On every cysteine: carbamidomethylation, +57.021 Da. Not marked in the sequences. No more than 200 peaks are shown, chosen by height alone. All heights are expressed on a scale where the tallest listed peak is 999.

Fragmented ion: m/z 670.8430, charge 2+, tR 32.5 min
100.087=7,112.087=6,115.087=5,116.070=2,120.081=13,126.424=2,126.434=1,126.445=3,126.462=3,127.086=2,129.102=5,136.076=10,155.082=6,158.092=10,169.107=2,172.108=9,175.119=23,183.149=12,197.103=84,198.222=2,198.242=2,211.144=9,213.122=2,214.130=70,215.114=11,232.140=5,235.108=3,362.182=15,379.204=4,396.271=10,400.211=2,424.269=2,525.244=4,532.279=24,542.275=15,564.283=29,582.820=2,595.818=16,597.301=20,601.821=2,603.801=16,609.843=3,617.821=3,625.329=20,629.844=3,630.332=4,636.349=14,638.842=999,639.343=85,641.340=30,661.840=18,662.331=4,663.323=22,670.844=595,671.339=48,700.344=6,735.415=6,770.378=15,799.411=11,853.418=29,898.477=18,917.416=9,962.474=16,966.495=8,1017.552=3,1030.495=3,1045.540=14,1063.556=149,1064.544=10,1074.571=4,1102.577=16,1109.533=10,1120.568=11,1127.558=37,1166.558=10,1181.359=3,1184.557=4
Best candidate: GRPLM[Oxidation]EVYFGR, probability 99%
Modified residues: oxidation on M5
Calculated mass: 1339.6707 Da
Error: +0.6 ppm
Share of listed intensity explained: 89%
Bonds covered: 9 of 10
Protein's organism: Sordaria macrospora
Precursor neutral mass: 1339.671 Da
Ions assigned: y1 at 175.119; y2 at 232.140; y3 at 379.204; y4 at 542.275; y5 at 641.340; y6 at 770.378; y7 at 917.416; y8 at 1030.495; y9 at 1127.558; y9++ at 564.283; b2 at 214.130; b4 at 424.269; b6 at 700.344; b7 at 799.411; b7++ at 400.211; b8 at 962.474; b9 at 1109.533; b10 at 1166.558; y1-NH3 at 158.092; y2-NH3 at 215.114; y3-NH3 at 362.182; y4-NH3 at 525.244; y7-CH4SO at 853.418; y9-CH4SO at 1063.556; y9-CH4SO++ at 532.279; b2-NH3 at 197.103; b6-CH4SO at 636.349; b7-CH4SO at 735.415; b8-CH4SO at 898.477; b9-CH4SO at 1045.540; a4 at 396.271; p-CH4SO++ at 638.842; p-H2O++ at 661.840; p-NH3++ at 662.331; p++ at 670.844; Imm-R-NH3 at 112.087; Imm-F at 120.081; Imm-Y at 136.076; p-CH4SO++ isotope at 639.343

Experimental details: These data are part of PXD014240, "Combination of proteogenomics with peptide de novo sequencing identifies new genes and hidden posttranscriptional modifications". The analysed material came from Sordaria macrospora. The sample: strain: R19027 (wild type); genotype: wild type; genome: PRJNA391581; material: mycelium; time: 7 days; medium: BMM liquid medium; method: trypsin digestion, pH 8. The protease used was trypsin.